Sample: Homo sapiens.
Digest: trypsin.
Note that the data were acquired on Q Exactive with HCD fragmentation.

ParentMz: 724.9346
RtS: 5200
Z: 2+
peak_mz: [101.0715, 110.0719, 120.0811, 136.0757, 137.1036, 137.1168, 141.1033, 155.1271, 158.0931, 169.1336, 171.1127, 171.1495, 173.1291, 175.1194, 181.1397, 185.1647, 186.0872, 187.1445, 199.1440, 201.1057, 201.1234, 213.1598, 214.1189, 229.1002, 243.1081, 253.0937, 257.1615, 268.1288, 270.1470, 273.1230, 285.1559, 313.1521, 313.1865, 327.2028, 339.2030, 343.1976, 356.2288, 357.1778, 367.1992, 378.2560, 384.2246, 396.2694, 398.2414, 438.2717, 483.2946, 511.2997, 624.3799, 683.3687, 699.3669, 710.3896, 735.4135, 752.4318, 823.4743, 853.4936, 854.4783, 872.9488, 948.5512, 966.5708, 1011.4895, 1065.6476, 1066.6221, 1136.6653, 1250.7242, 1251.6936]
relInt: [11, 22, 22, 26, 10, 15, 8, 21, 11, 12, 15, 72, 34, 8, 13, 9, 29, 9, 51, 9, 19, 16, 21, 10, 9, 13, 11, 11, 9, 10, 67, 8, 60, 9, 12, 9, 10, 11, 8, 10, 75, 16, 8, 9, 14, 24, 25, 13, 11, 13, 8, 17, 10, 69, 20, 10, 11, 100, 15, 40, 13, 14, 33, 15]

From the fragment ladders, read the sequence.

With m/z 724.9346 and charge 2+, the precursor has a neutral mass of 1447.855 Da.

Reading the y ions from the C-terminus, with water plus a proton (19.018) as the start:
y1 155.1271: +136.1093 = K(+8.01)
y3 396.2694: +241.1423 = a gap that could be L/I + Q
y4 511.2997: +115.0303 = D
y5 624.3799: +113.0802 = L/I
y6 752.4318: +128.0519 = Q
y7 853.4936: +101.0618 = T
y8 966.5708: +113.0772 = L/I
y9 1065.6476: +99.0768 = V
y10 1136.6653: +71.0177 = A
y11 1250.7242: +114.0589 = N
From the final y ion to the whole peptide (MH+): 198.14 = maybe V + V

From a start of one proton (1.007), the b ions read from the N-terminal end:
b2 199.1440: +198.1367 = maybe V + V
b3 313.1865: +114.0425 = N
b4 384.2246: +71.0381 = A
b5 483.2946: +99.0700 = V

Together the steps give <gap 198.1367>NAVLTQLD<gap 241.1423>K[Label:13C(6)15N(2)], with each open stretch written as its mass. I and L are not distinguished.

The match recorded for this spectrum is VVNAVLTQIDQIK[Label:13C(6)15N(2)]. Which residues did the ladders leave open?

198.1367 Da is VV, whose residues add up to 198.137.
241.1423 Da is QI, whose residues add up to 241.143.
Its calculated mass is 1447.849 Da, and the precursor gives 1447.855.

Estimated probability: 99%
Matched peaks: 966.57 is y(8); 384.22 is b(4); 171.15 is a(2); 853.49 is y(7); 285.16 is VNA internal; 313.19 is b(3); 199.14 is b(2); 1065.65 is y(9); 1250.72 is y(11); 186.09 is NA internal; 624.38 is y(5); 511.30 is y(4); 214.12 is VN internal; 155.13 is y(1); 752.43 is y(6); 213.16 is VL internal; 396.27 is y(3); 171.11 is AV internal; 137.12 is y(1)-H2O; 1136.67 is y(10); 483.29 is b(5); 357.18 is QID internal; 158.09 is NA-CO internal; 101.07 is imm(Q); 948.55 is y(8)-H2O; 378.26 is y(3)-H2O; 356.23 is a(4); 185.16 is VL-CO internal; 343.20 is LTQ internal; 367.20 is b(4)-NH3; 735.41 is y(6)-NH3; 398.24 is NAVL internal